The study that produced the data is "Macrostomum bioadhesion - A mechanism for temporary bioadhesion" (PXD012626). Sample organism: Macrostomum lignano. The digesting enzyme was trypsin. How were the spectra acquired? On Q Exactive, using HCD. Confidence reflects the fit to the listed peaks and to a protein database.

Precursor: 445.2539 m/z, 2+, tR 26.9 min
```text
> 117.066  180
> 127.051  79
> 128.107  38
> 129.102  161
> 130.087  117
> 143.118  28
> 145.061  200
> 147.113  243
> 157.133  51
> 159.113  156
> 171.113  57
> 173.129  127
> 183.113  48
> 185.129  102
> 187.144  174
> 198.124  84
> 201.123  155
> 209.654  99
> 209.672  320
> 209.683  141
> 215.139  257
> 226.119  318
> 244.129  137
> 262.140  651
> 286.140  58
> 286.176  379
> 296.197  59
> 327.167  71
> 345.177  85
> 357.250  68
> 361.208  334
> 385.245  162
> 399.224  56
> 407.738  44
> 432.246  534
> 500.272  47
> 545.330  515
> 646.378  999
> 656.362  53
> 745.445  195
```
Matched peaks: 129.102: y1-H2O, 130.087: y1-NH3, 147.113: y1, 173.129: a2, 183.113: b2-H2O, 201.123: b2, 244.129: y2-H2O, 262.140: y2, 327.167: b4-H2O, 345.177: b4, 361.208: y3, 399.224: int. AIVD, 545.330: y5
Best hit: TVSGAIVDK
Probability correct: 0.98
Other candidates: none in contention
PTMs: none | Theoretical neutral mass: 888.4916 Da | Bonds covered: 5 of 8 | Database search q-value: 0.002 | Precursor neutral mass: 888.493 Da | Residues the ladder does not order: T1-V2, S3-G4, A5-I6